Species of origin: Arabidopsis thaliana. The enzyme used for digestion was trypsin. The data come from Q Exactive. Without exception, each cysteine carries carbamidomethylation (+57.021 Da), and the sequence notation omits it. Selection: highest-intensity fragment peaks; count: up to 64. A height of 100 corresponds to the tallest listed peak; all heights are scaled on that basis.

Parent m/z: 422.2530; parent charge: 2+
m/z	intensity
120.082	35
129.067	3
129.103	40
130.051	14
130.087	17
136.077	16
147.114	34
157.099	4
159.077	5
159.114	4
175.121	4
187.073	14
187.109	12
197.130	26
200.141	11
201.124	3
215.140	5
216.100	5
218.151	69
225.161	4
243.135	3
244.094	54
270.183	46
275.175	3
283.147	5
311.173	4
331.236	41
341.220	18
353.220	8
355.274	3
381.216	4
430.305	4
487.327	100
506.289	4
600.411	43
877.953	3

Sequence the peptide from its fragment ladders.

A neutral mass of 842.491 Da follows from the precursor at m/z 422.2530 with charge 2+.

We read the y series from the C-terminus, starting from water plus a proton (19.018):
y1 147.114: +128.096 = K
y2 218.151: +71.037 = A
y3 331.236: +113.085 = L/I
y4 430.305: +99.069 = V
y5 487.327: +57.022 = G
y6 600.411: +113.084 = L/I
Final y -> MH+: 243.09 = a gap that may be D + Q, or E + N, or G + W (this step gives no order)

These singly charged ions give only part of the sequence: [243.09]LGVLAK. L = Leu or Ile.

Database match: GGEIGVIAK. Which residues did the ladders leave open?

Gap 243.09 -> GGE (243.086)
Whole peptide: calculated 842.486 Da, measured 842.491.

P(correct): 99%
Explained peaks: y1-18 = 129.103; y1-17 = 130.087; y1 = 147.114; internal-GV = 157.099; internal-GE-28 = 159.077; internal-GE = 187.073; y2-18 = 200.141; y2-17 = 201.124; internal-EI-28 = 215.140; a3 = 216.100; y2 = 218.151; internal-EI = 243.135; b3 = 244.094; internal-IGV = 270.183; y3 = 331.236; internal-GVIA = 341.220; y4 = 430.305; y5 = 487.327; y6 = 600.411